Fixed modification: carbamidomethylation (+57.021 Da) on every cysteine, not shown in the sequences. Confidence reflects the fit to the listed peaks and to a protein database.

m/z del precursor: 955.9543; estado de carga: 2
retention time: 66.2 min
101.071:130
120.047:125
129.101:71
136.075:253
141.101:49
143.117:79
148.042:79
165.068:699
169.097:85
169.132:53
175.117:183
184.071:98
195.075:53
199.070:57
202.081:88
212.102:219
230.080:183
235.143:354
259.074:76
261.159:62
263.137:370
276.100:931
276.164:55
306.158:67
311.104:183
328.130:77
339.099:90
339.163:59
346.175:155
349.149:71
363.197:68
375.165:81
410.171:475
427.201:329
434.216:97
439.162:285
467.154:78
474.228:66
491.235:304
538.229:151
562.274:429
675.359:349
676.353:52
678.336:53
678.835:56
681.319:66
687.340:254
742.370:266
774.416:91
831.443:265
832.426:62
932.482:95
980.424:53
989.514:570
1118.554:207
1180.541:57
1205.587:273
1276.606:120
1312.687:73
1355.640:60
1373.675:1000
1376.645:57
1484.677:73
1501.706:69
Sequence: VYM[Oxidation]QPASEGTGVIAGGAMR, 99%
Precursor error: -4.5 ppm | Explained intensity: 68% | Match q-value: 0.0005 | Precursor neutral mass: 1909.894 Da
Peaks accounted for: 175.12 (y1); 306.16 (y2); 434.22 (y4); 491.24 (y5); 562.27 (y6); 675.36 (y7); 774.42 (y8); 831.44 (y9); 989.51 (y11); 1118.55 (y12); 1205.59 (y13); 1373.68 (y15); 687.34 (y15^2); 263.14 (b2); 410.17 (b3); 538.23 (b4); 678.34 (y15-18^2); 678.84 (y15-17^2); 742.37 (y16-18^2); 346.18 (b3-64); 474.23 (b4-64); 235.14 (a2); 141.10 (PA-28 internal); 169.10 (PA internal); 276.10 (M[Oxidation]Q internal); 311.10 (YM[Oxidation] internal); 439.16 (YM[Oxidation]Q internal); 101.07 (imm Q); 136.08 (imm Y)

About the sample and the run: Protease: trypsin. The measurements used Q Exactive as the mass spectrometer and HCD for fragmentation.